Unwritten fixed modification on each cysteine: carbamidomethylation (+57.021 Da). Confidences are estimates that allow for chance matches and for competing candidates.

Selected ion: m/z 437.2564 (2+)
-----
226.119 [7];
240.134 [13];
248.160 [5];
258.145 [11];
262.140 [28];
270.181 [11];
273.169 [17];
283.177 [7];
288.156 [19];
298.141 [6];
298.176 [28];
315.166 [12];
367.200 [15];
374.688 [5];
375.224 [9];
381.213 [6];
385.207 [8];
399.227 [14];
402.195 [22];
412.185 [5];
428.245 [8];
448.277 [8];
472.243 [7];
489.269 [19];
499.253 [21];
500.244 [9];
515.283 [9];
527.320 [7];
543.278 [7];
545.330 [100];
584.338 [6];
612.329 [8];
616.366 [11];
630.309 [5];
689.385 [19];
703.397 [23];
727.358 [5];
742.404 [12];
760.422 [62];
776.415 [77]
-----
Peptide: LGSAPK[+72.0211]TK
Match confidence: highly likely
Alternatives: none
Chemical formula: C38H68N10O13
Calculated monoisotopic mass: 872.4967 Da
Precursor mass error: +1.7 ppm
Protein match: Nuclear cap-binding protein subunit 3 (NCBP3, Q53F19)
Protein's organism: Homo sapiens
Matched peaks: 240.134: b3-H2O+; 248.160: y2+; 258.145: b3+; 270.181: int PK[+72.0211]-CO; 273.169: y4++; 298.176: int PK[+72.0211]; 381.213: int PK[+72.0211]T-H2O; 399.227: int PK[+72.0211]T; 448.277: y3+; 527.320: y4-H2O+; 545.330: y4+; 616.366: y5+; 703.397: y6+; 742.404: y7-H2O+; 760.422: y7+

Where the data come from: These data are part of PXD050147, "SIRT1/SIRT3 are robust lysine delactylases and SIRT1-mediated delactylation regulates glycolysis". Organism of origin: Homo sapiens. The study asks whether the sirtuins SIRT1 and SIRT3 remove lysine lactylation (Kla) and which proteins they target. Proteins from wild-type, SIRT1 knockout and SIRT3 knockout HepG2 cells were digested, and lactylated or acetylated peptides were enriched with pan-specific antibodies and quantified. Sample conditions: strain: HepG2; material: cells; health: hepatoblastoma; genotype: SIRT1 knockout; extract: lysine lactylation peptide enrichment (pan anti-Kla). Digestion: trypsin. The fragmentation method was HCD, and the measurements were made on Q Exactive HF.